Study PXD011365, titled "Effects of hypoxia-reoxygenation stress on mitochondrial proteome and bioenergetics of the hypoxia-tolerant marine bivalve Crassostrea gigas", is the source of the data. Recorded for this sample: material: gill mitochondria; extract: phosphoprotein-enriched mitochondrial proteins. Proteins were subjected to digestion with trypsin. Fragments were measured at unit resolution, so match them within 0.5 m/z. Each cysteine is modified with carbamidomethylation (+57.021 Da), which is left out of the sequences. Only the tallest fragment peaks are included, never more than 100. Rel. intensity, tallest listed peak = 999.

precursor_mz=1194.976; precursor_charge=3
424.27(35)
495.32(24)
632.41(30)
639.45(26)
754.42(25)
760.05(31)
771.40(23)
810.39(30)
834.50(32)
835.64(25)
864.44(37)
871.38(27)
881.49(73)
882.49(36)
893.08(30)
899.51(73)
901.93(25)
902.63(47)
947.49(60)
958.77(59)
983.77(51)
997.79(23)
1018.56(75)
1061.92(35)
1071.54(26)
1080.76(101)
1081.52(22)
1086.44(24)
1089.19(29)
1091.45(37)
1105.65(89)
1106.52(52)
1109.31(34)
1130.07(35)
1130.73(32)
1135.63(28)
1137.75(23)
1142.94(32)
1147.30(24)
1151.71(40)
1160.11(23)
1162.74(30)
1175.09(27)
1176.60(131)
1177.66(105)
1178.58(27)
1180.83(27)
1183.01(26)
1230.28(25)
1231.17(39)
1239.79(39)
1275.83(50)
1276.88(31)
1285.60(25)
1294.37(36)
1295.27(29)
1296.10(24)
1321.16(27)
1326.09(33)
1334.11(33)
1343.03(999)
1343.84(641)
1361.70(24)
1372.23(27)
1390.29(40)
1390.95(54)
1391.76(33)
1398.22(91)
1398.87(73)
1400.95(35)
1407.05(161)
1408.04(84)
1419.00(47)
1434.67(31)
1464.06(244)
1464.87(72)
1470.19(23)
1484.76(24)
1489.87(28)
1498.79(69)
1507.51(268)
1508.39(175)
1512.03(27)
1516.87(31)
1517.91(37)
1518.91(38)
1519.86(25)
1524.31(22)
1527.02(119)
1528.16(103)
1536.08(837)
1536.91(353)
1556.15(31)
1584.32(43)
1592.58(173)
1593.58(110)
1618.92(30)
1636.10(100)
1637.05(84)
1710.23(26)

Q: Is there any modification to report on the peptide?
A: No, nothing to report.

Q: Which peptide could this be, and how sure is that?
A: LGAASLGSNQPEAQVMIINAVKDVASALSDLISATK, 0.99

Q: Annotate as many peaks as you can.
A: y6 = 632.41, y8 = 834.50, y9 = 947.49, y10 = 1018.56, y11 = 1105.65, y12 = 1176.60, y13 = 1275.83, y15 = 1518.91, y19^2+ = 958.77, y21^2+ = 1080.76, y25^2+ = 1294.37, y26^2+ = 1343.03, y27^2+ = 1407.05, y28^2+ = 1464.06, y29^2+ = 1507.51, y30^2+ = 1536.08, y31^2+ = 1592.58, y32^2+ = 1636.10, b9 = 771.40, b10 = 899.51, b25^2+ = 1239.79, y30-H2O^2+ = 1527.02, b6-H2O = 495.32, b10-H2O = 881.49, y27-NH3^2+ or y27-H2O^2+ = 1398.22, y11 isotope = 1106.52, y12 isotope = 1177.66, y13 isotope = 1276.88, y15 isotope = 1519.86

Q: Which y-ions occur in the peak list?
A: y6, y8, y9, y10, y11, y12, y13, y15, y19, y21, y25, y26, y27, y28, y29, y30, y31 and y32.

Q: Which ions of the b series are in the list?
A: b9, b10 and b25.